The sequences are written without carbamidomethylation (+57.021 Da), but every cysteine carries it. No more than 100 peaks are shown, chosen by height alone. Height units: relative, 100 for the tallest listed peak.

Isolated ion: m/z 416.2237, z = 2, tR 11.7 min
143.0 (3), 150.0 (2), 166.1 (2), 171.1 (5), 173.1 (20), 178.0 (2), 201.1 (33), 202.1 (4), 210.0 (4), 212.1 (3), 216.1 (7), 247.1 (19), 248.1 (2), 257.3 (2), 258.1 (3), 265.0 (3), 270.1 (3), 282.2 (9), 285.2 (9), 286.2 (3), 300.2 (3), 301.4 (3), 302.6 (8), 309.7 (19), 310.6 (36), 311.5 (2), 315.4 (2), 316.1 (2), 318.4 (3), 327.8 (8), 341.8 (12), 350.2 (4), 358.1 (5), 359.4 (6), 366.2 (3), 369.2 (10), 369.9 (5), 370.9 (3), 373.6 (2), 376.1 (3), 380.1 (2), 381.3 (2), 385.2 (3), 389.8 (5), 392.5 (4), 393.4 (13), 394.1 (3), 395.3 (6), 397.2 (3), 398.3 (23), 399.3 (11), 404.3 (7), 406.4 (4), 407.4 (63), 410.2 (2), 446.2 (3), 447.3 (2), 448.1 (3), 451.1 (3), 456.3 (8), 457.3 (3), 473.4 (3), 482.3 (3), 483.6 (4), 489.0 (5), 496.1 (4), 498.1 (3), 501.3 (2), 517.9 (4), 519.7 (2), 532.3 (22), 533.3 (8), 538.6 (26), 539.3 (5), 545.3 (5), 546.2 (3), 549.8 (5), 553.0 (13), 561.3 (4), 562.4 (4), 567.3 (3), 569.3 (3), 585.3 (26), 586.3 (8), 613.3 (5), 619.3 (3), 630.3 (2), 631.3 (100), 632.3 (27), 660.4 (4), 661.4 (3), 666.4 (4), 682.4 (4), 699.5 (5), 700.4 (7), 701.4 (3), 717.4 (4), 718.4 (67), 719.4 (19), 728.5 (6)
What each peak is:
- y2, 247.1
- y3, 376.1
- y4, 532.3
- y5, 631.3
- y6, 718.4
- b2, 201.1
- b3, 300.2
- b4, 456.3
- b5, 585.3
- b6, 682.4
- b6++, 341.8
- y3-H2O, 358.1
- y5-H2O, 613.3
- b3-H2O, 282.2
- b5-H2O, 567.3
- a2, 173.1
- p-H2O++, 407.4
- b4 iso1, 457.3
- y4 iso1, 533.3
- b5 iso1, 586.3
- y5 iso1, 632.3
- y6 iso1, 719.4
Putative peptide: ISVREPM
Estimated probability: 99%
Molecular formula: C35H62N10O11S; Precursor error: +1.0 ppm; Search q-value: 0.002; Protein's organism: Homo sapiens; Specificity: one end was not made by the enzyme

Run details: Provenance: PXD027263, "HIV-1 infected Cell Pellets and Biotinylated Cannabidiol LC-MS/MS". Organism of origin: Homo sapiens. The sample: strain: U1 (HIV-1 infected promonocytic cell line); material: cell lysate, monocytes; treatment: D-biotin (control bait); extract: streptavidin pull-down, low salt wash (TNE50 + 0.1% NP40). Digested with trypsin. The mass spectrometer used was Orbitrap Fusion, with CID as the fragmentation method. Fragment masses are of low resolution, good to about 0.5 m/z.